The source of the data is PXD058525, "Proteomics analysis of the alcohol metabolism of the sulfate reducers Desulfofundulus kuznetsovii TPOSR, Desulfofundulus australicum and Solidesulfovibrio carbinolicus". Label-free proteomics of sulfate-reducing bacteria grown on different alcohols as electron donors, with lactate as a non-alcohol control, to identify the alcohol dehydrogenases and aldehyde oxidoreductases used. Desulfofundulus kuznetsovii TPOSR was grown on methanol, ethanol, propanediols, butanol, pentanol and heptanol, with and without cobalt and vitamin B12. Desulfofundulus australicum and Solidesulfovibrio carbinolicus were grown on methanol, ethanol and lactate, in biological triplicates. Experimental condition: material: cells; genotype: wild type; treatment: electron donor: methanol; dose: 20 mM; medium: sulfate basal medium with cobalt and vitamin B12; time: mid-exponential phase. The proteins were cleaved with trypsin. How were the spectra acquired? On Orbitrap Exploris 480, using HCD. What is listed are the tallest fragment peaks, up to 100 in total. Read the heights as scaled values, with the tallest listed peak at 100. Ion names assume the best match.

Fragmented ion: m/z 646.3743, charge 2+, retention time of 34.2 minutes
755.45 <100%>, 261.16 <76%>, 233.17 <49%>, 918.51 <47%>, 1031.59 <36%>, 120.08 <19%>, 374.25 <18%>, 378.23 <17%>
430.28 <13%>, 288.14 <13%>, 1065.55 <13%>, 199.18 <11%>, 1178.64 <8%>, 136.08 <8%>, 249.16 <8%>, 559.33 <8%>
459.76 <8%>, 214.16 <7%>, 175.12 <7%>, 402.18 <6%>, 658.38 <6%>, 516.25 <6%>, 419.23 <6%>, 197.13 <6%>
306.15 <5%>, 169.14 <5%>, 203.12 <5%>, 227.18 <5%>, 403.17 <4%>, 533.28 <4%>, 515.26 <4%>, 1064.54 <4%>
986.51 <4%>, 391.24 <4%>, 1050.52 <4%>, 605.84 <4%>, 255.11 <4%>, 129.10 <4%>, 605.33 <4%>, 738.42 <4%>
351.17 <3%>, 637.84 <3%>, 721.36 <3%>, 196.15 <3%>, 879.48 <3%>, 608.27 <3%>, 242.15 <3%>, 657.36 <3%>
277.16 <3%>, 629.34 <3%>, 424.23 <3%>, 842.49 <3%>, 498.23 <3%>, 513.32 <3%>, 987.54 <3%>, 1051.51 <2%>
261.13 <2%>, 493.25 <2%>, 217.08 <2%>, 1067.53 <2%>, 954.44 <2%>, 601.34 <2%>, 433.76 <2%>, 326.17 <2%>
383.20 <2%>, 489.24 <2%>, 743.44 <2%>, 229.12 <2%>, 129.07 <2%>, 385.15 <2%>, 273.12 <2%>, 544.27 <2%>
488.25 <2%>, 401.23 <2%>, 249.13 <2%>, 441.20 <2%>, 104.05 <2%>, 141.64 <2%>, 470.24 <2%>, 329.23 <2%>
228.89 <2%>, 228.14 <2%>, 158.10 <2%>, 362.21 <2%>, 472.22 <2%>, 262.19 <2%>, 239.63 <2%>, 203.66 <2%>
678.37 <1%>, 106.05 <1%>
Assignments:
y1: 175.12
y4: 430.28
y5: 559.33
y7: 755.45
y7(2+): 378.23
y8: 918.51
y8(2+): 459.76
y9: 1031.59
b2: 261.16
b3: 374.25
y7-NH3: 738.42
a2: 233.17
int PV-CO: 169.14
int PV: 197.13
int VE: 229.12
int IY-CO: 249.16
int IY: 277.16
int PVE: 326.17
int PVEG: 383.20
int FIY: 424.23
imm(F): 120.08
imm(Y): 136.08
Best match: IFIYPVEGVVR
P(correct): 90%
Chemical formula: C63H98N14O15
Calculated mass: 1290.7336 Da
Matched intensity: 65%
Bond coverage: 6 of 10
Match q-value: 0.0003
Source protein: Transcriptional regulator (C3Y92_14745, A0A4P6HMG2)
Residues: 91-101
Measured neutral mass: 1290.734 Da
Another precursor seems to contribute: QITDLLDAAGM(ox)K/2 at m/z 646.33, with b2 242.15, y3 351.17, y5 493.25, y6 608.27, y7 721.36, y10 1050.52